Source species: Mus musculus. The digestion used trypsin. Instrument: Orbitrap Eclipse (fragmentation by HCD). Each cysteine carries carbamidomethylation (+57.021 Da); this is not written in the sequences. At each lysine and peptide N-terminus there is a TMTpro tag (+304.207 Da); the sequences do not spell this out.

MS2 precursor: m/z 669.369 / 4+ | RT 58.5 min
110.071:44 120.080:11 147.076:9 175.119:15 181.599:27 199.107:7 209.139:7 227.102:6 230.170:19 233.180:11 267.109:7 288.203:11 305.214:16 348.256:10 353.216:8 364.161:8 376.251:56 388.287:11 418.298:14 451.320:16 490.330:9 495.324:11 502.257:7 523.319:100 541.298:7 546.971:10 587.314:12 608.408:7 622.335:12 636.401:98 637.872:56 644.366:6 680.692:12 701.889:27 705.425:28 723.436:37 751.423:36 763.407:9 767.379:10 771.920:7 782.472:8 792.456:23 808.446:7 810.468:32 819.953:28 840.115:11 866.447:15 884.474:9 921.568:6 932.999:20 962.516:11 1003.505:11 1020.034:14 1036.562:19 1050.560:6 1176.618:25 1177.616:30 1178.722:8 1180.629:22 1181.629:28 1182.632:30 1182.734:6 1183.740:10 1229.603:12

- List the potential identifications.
  - AFLSSPEHVNRPINGN(+0.98)GKQ: 85%

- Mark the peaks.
  y1 147.076; y4 751.423; y5 808.446; y10^2 701.889; y12^2 819.953; y12^3 546.971; y13^2 884.474; y14^2 932.999; y14^3 622.335; b1 376.251; b2 523.319; b3 636.401; b4 723.436; b5 810.468; b7 1036.562; b8^2 587.314; b11^2 771.920; b15^2 962.516; b16^2 1020.034; b4-18 705.425; b5-18 792.456; b11-17^2 763.407; a1 348.256; a2 495.324; a3 608.408; a5 782.472; PE-28 internal 199.107; PE internal 227.102; EH internal 267.109; PEH internal 364.161; GK internal 490.330; imm(H) 110.071; imm(F) 120.080; tag ion 305.214

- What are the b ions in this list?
  b1, b2, b3, b4, b5, b7, b8, b11, b15 and b16.

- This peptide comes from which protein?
  Glutathione S-transferase P 2 (Gstp2, P46425), residues 192 to 210 (not unique: other genes encoding it, 1).